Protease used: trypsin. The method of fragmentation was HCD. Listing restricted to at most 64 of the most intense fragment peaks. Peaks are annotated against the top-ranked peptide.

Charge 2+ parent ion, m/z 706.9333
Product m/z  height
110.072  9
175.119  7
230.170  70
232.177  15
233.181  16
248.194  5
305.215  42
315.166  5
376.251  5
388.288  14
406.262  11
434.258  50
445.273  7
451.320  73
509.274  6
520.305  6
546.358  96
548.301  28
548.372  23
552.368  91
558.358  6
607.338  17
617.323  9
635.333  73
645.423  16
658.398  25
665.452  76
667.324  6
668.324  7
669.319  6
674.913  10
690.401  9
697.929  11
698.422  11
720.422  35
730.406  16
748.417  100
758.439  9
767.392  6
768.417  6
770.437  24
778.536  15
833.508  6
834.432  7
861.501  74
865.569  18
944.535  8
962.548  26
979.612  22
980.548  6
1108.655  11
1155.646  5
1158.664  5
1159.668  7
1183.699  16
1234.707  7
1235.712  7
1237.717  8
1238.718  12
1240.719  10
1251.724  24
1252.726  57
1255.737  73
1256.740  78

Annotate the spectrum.
451.320 = y1 +K(+304.21), 552.368 = y2 +T, 665.452 = y3 +I, 778.536 = y4 +I, 865.569 = y5 +S, 979.612 = y6 +N, 434.258 = b1 +(+304.21)-E, 548.301 = b2 +N, 635.333 = b3 +S, 748.417 = b4 +I, 861.501 = b5 +I, 962.548 = b6 +T, 617.323 = b3-18, 730.406 = b4-18, 944.535 = b6-18, 406.262 = a1, 520.305 = a2, 607.338 = a3, 720.422 = a4, 833.508 = a5, 697.929 = precursor-18^2, 698.422 = precursor-17^2, 315.166 = internal NSI, 305.215 = whole tag

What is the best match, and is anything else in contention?
(+304.21)-ENSIITK(+304.21) (near certain)